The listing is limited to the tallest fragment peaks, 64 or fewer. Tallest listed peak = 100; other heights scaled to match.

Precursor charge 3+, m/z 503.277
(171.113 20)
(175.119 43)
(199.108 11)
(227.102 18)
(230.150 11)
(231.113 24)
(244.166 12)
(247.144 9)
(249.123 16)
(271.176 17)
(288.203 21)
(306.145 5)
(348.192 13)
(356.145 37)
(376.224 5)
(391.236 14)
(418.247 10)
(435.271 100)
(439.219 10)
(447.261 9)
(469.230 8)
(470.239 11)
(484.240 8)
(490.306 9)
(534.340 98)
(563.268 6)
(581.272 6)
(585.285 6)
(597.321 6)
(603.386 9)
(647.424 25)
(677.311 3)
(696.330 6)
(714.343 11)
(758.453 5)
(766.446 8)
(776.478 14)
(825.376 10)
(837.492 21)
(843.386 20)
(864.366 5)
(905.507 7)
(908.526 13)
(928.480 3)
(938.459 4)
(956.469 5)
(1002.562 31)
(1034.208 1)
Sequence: EFTKPEEIVFLR - 99%
Modified residues: none
Intensity explained: 67%
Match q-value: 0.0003
Protein match: Fibulin-1 (FBLN1, B5X3N0)
Location: 596-607
Taxon: Salmo salar
Stretches of unproven order: E1-K4
Peak annotations: 435.271 = y3, 534.340 = y4, 175.119 = y1, 356.145 = internal PEE, 1002.562 = y8, 647.424 = y5, 288.203 = y2, 843.386 = b7-18, 227.102 = internal PE, 271.176 = y2-17, 249.123 = a2, 230.150 = internal TK, 199.108 = internal PE-28, 714.343 = b6-18, 418.247 = y3-17, 247.144 = internal VF, 469.230 = internal PEEI, 484.240 = internal KPEE, 905.507 = y7, 758.453 = y6-18, 956.469 = b8-18

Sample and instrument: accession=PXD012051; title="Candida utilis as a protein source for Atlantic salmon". Organism: Salmo salar. Proteins were subjected to digestion with trypsin. The mass spectrometer was Q Exactive.